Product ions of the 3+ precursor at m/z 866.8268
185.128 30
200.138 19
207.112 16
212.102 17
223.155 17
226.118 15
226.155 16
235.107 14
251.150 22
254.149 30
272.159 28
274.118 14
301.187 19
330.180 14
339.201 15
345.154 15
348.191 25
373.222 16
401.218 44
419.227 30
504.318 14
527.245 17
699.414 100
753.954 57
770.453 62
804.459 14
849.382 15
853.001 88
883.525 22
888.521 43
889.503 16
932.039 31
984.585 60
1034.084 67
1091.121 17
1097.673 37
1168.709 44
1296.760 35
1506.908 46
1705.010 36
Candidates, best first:
  ALSFLGFSAPTPIQALTLAPAIRDK: almost certain, 99%
PTMs: none
Formula: C121H196N30O33
Calculated monoisotopic mass: 2597.4581 Da
Error: +0.2 ppm
Share of listed intensity explained: 79%
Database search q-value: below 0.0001
Protein match: ATP-dependent RNA helicase DDX24 (Ddx24, Q9ESV0)
Protein positions: 207-231
Ions assigned: 185.128 = b(2); 207.112 = int SF-CO; 235.107 = int SF; 254.149 = b(3)-H2O; 272.159 = b(3); 330.180 = int LSF-H2O; 339.201 = int PIQ; 348.191 = int LSF; 401.218 = b(4)-H2O; 419.227 = b(4); 699.414 = y(6); 753.954 = y(14)++; 770.453 = y(7); 853.001 = y(16)++; 883.525 = y(8); 888.521 = y(17)++; 932.039 = y(18)++; 984.585 = y(9); 1034.084 = y(20)++; 1097.673 = y(10); 1168.709 = y(11); 1296.760 = y(12); 1506.908 = y(14); 1705.010 = y(16)

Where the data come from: This one is from Mus musculus. Recorded for this sample: strain: NRAS-mutated mouse melanoma cells; material: cultured melanoma cells; medium: HAM F-12 with 10% fetal bovine serum; extract: anti-ARAF immunoprecipitation, on-bead tryptic digest. The protease used was trypsin. Instrument and fragmentation method: Q Exactive HF-X, HCD.